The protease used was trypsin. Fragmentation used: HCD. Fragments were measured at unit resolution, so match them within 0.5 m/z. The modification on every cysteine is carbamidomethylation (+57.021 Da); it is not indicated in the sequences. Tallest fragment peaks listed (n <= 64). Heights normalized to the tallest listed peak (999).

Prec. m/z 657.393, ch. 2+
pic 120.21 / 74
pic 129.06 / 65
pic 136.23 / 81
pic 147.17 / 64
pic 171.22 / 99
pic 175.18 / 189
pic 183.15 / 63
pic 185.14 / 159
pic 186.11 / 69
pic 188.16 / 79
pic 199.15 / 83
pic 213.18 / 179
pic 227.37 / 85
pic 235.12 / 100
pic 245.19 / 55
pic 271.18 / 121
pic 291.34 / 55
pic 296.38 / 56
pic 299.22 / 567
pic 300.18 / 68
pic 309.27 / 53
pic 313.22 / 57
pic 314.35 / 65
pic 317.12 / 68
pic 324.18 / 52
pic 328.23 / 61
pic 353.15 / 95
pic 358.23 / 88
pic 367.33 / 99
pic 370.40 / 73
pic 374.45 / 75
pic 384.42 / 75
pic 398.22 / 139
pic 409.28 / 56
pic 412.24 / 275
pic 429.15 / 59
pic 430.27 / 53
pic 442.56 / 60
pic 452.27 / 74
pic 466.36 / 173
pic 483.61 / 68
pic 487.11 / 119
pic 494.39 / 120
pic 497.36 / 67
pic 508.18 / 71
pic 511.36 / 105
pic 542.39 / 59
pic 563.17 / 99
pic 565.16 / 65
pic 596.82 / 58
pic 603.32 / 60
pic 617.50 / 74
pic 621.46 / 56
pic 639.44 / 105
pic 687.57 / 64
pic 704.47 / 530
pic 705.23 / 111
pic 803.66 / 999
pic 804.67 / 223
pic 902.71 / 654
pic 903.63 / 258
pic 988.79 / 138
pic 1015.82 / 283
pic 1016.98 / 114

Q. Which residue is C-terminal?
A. Arginine, symbol R.

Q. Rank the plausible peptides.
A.
  LGQLVVSSLLER | very strong, 99%

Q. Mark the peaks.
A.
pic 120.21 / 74 ?
pic 129.06 / 65 ?
pic 136.23 / 81 ?
pic 147.17 / 64 ?
pic 171.22 / 99 b2
pic 175.18 / 189 y1
pic 183.15 / 63 ?
pic 185.14 / 159 ?
pic 186.11 / 69 ?
pic 188.16 / 79 ?
pic 199.15 / 83 ?
pic 213.18 / 179 ?
pic 227.37 / 85 ?
pic 235.12 / 100 ?
pic 245.19 / 55 ?
pic 271.18 / 121 a3
pic 291.34 / 55 ?
pic 296.38 / 56 ?
pic 299.22 / 567 b3
pic 300.18 / 68 ?
pic 309.27 / 53 ?
pic 313.22 / 57 ?
pic 314.35 / 65 ?
pic 317.12 / 68 ?
pic 324.18 / 52 ?
pic 328.23 / 61 ?
pic 353.15 / 95 ?
pic 358.23 / 88 ?
pic 367.33 / 99 ?
pic 370.40 / 73 ?
pic 374.45 / 75 ?
pic 384.42 / 75 a4
pic 398.22 / 139 ?
pic 409.28 / 56 ?
pic 412.24 / 275 b4
pic 429.15 / 59 ?
pic 430.27 / 53 ?
pic 442.56 / 60 ?
pic 452.27 / 74 ?
pic 466.36 / 173 ?
pic 483.61 / 68 ?
pic 487.11 / 119 ?
pic 494.39 / 120 b5-NH3
pic 497.36 / 67 ?
pic 508.18 / 71 ?
pic 511.36 / 105 b5
pic 542.39 / 59 ?
pic 563.17 / 99 ?
pic 565.16 / 65 ?
pic 596.82 / 58 ?
pic 603.32 / 60 ?
pic 617.50 / 74 y5
pic 621.46 / 56 ?
pic 639.44 / 105 ?
pic 687.57 / 64 ?
pic 704.47 / 530 y6
pic 705.23 / 111 ?
pic 803.66 / 999 y7
pic 804.67 / 223 y7 M+1
pic 902.71 / 654 y8
pic 903.63 / 258 y8 M+1
pic 988.79 / 138 ?
pic 1015.82 / 283 y9
pic 1016.98 / 114 y9 M+1

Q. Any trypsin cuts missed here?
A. No.

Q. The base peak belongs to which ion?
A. The peak at m/z 803.66 is the ion y7, which here means the last 7 residues (VSSLLER), charge 1+.

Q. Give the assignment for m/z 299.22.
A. m/z 299.22 is due to b3, that is, the first 3 residues (LGQ), charge 1+.

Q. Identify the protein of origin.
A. NAD(P)-binding domain-containing protein (DR_0011, Q9RYD9), residues 18 to 29.